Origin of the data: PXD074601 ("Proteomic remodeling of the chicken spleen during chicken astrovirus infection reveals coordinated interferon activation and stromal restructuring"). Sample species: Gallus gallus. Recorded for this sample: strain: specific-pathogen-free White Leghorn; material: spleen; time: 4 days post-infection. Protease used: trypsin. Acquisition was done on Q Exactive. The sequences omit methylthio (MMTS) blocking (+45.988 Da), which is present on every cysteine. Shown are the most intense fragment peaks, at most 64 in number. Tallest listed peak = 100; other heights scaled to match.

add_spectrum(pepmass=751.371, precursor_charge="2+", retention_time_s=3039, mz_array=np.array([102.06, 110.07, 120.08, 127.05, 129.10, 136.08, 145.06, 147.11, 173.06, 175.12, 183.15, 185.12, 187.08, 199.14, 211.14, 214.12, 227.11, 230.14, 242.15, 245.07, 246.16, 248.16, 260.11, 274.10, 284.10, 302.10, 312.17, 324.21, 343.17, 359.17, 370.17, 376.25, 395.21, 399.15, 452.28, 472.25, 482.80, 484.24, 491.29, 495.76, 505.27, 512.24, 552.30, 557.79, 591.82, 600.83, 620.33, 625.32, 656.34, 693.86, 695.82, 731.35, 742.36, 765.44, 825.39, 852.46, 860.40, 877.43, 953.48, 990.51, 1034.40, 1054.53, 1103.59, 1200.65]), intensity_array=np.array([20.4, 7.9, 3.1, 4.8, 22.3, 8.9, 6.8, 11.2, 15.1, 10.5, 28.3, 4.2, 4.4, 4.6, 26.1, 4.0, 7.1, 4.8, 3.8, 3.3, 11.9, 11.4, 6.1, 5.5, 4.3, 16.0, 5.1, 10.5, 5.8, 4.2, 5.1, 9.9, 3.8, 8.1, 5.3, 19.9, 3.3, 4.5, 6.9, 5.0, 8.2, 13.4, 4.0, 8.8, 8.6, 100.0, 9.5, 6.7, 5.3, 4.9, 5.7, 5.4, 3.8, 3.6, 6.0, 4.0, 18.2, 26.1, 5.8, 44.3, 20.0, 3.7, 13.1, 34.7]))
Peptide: N[Deamidated]GEPLLQEEDKTK, probability 0.99
Elemental formula: C63H104N16O26
Theoretical neutral mass: 1500.7308 Da
Backbone bonds with an ion: 11 of 12
Measured neutral mass: 1500.727 Da
Order taken from the database: Q7-E8
Peak identities: E immonium at 102.06, a2 at 145.06, y1 at 147.11, b2 at 173.06, internal PL-CO at 183.15, internal PL at 211.14, internal LQ at 242.15, internal ED at 245.07, y2 at 248.16, a3 at 274.10, b3 at 302.10, y3 at 376.25, b4 at 399.15, a5 at 484.24, y4 at 491.29, y8^2 at 495.76, b5 at 512.24, y9^2 at 552.30, y10-H2O^2 at 591.82, y10^2 at 600.83, y5 at 620.33, b6 at 625.32, y11-H2O^2 at 656.34, y12^2 at 693.86, p-H2O^2 at 742.36, y7-NH3 at 860.40, y7 at 877.43, y8 at 990.51, y9 at 1103.59, y10 at 1200.65